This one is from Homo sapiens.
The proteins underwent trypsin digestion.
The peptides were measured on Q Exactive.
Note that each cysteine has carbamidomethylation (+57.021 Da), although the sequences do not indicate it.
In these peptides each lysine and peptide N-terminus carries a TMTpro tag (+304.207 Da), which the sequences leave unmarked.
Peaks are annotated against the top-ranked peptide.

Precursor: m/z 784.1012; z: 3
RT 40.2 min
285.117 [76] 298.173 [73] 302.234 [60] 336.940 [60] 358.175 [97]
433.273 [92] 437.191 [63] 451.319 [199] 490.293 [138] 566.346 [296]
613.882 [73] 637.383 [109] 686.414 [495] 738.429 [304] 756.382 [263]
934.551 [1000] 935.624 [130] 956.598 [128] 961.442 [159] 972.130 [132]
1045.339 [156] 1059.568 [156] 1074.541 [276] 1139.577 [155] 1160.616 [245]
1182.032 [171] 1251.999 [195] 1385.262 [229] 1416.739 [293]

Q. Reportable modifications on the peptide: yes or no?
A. None to report.

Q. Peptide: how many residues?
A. Its length is 17 residues.

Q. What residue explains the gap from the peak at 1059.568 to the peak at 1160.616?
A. A gap of 101.048 fits threonine (T), residue mass 101.048.

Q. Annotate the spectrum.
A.
451.32,y1
566.35,y2
637.38,y3
738.43,y4
934.55,y6
433.27,b1
490.29,b2
686.41,b4
1059.57,b8
1160.62,b9
1416.74,b11

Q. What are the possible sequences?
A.
1. QGPVSQSATQQPVTADK (almost certain, 99%)

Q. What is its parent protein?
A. WW domain-containing adapter protein with coiled-coil (WAC, Q9BTA9), residues 487 to 503.

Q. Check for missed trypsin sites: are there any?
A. Zero missed sites.

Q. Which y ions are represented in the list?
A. y1, y2, y3, y4 and y6.